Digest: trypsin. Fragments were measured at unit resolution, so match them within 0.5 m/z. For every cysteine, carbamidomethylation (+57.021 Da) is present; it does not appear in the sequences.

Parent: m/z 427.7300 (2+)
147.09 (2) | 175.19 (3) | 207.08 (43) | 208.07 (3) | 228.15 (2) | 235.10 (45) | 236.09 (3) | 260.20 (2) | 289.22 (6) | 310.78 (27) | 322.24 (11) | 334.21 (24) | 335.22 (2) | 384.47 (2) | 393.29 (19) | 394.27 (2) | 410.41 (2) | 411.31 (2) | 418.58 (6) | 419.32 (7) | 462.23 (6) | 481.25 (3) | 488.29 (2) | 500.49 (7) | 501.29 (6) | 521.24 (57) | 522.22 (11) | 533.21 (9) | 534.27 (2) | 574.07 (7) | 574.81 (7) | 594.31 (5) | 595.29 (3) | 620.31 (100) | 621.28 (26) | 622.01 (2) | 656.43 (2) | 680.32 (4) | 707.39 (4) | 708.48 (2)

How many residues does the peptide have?
Residue count: 7.

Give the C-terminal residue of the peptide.
Arginine, R.

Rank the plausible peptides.
#1 SFVQAFR [99%]

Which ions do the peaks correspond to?
y1 at 175.19 | a2 at 207.08 | b2 at 235.10 | y5^2 at 310.78 | y2 at 322.24 | b3 at 334.21 | y3 at 393.29 | y3 M+1 at 394.27 | b4 at 462.23 | y4 at 521.24 | y4 M+1 at 522.22 | b5 at 533.21 | b5 M+1 at 534.27 | y5 at 620.31 | y5 M+1 at 621.28 | b6 at 680.32

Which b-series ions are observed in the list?
b2, b3, b4, b5 and b6.